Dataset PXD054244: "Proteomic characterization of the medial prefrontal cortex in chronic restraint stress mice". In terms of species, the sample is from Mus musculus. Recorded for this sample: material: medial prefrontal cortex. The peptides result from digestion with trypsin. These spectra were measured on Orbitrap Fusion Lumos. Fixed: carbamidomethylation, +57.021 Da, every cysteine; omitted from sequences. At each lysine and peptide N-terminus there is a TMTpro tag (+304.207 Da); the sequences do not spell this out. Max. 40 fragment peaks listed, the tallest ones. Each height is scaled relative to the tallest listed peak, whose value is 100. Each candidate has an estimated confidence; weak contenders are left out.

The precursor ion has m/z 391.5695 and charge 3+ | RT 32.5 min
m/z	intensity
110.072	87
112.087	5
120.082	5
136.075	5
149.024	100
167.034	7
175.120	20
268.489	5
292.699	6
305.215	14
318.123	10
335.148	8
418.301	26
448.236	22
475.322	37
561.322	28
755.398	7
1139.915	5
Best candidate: LGHLLCR
Conf.: confident
Modifications: only the fixed ones
Elemental formula: C45[13C]7H90N14[15N]2O12S
Calculated mass: 1171.6820 Da
Explained intensity: 66%
Backbone bonds with an ion: 6 of 6
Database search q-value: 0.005
Residues whose order the peaks leave open: none
Labelled peaks: 110.072 = Imm-H; 112.087 = Imm-R-17; 175.120 = y1; 305.215 = tag ion; 318.123 = y2-17; 335.148 = y2; 418.301 = b1; 448.236 = y3; 475.322 = b2; 561.322 = y4; 755.398 = y6